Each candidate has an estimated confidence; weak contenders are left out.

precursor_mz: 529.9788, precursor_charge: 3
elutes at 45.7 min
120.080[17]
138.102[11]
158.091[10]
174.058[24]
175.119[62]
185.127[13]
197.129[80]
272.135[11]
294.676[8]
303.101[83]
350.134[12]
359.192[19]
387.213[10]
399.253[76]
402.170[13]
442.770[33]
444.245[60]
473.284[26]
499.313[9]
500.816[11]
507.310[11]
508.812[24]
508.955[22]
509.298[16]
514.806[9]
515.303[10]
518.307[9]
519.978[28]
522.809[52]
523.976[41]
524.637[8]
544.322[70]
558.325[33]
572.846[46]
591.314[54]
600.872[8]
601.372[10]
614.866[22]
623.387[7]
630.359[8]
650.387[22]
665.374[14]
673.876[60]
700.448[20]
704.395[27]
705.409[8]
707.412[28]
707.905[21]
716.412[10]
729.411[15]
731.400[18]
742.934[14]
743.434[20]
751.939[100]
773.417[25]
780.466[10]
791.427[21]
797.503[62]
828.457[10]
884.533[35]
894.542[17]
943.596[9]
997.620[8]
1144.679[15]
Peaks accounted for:
- 751.939: y13²⁺
- 399.253: y7²⁺
- 544.322: y5
- 797.503: y7
- 175.119: y1
- 444.245: b4
- 673.876: y12²⁺
- 591.314: b5
- 522.809: b9²⁺
- 572.846: y10²⁺
- 523.976: precursor-H2O³⁺
- 884.533: y8
- 558.325: b10²⁺
- 442.770: y8²⁺
- 707.412: b13²⁺
- 704.395: b6
- 473.284: y4
- 773.417: b7-H2O
- 614.866: b11²⁺
- 650.387: b12²⁺
- 791.427: b7
- 700.448: y6
- 743.434: y13-H2O²⁺+i
- 359.192: K(me2)SD internal
- 120.080: imm F
- 1144.679: y10
- 742.934: y13-H2O²⁺
- 185.127: AI internal
- 350.134: SDF internal
- 272.135: y2-NH3
- 158.091: y1-NH3
- 387.213: b7-H2O²⁺
- 780.466: y7-NH3
- 499.313: y9²⁺
- 630.359: y11²⁺
- 997.620: y9
- 623.387: PK(me2)AIAN internal
Suggested sequence: (me2)-GK(me2)SDFLSPK(me2)AIANR (highly likely)
Precursor error: +0.1 ppm
Matched intensity: 70%
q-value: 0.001
From protein: DNA/RNA-binding protein KIN17 (Kin, Q8K339)
Location: 2-15
Organism: Mus musculus
Precursor neutral mass: 1586.915 Da
Order not fixed by the main ion series: none

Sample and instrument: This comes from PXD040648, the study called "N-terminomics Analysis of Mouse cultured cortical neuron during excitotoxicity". Sample source (organism): Mus musculus. RIPA lysates, acetone precipitation, reduction/alkylation, light/heavy formaldehyde dimethylation, 1:1 mixing, trypsin digestion, polyglycerol-aldehyde negative selection of N-terminal peptides (TAILS), SDB-RPS desalting, fractionation, LC-MS/MS on LTQ-Orbitrap. The sample: strain: C57BL/6; material: primary cortical neurons (embryonic, 7 days in vitro); medium: neurobasal medium with B27; extract: N-terminal peptide enrichment (TAILS); fraction: fraction 2. Enzyme: trypsin. Acquired on LTQ Orbitrap with HCD.